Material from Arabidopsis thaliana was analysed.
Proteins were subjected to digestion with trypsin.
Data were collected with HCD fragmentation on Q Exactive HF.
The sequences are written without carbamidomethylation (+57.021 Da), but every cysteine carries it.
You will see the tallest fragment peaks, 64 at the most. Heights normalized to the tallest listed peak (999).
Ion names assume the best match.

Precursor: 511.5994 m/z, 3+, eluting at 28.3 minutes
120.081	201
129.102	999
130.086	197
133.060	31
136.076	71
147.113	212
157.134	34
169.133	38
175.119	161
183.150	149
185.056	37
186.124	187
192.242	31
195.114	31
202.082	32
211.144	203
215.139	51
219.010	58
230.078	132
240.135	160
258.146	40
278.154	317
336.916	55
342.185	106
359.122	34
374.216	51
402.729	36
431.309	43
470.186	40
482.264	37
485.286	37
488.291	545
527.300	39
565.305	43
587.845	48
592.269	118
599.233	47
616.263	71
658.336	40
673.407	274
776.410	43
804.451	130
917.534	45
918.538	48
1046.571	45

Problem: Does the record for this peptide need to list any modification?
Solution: No, none.

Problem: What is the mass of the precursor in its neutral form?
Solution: Multiplying (m/z − 1.00728) by 3 gives a neutral mass of 1531.776 Da.

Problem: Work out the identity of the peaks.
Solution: y1 = 147.113; y2 = 278.154; y4 = 488.291; y6 = 673.407; y7 = 804.451; y7(2+) = 402.729; y8 = 917.534; y9 = 1046.571; y10(2+) = 587.845; b2 = 230.078; b3 = 359.122; b5 = 616.263; y1-H2O = 129.102; y1-NH3 = 130.086; y3-NH3 = 374.216; b4-NH3 = 470.186; b5-NH3 = 599.233; a2 = 202.082; int PL-CO = 183.150; int GK = 186.124; int PL = 211.144; int EK-H2O = 240.135; int EK = 258.146; int PLM = 342.185; y8 isotope = 918.538

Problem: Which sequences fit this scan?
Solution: NDEKELMGKPLMK
Certainty: 0.99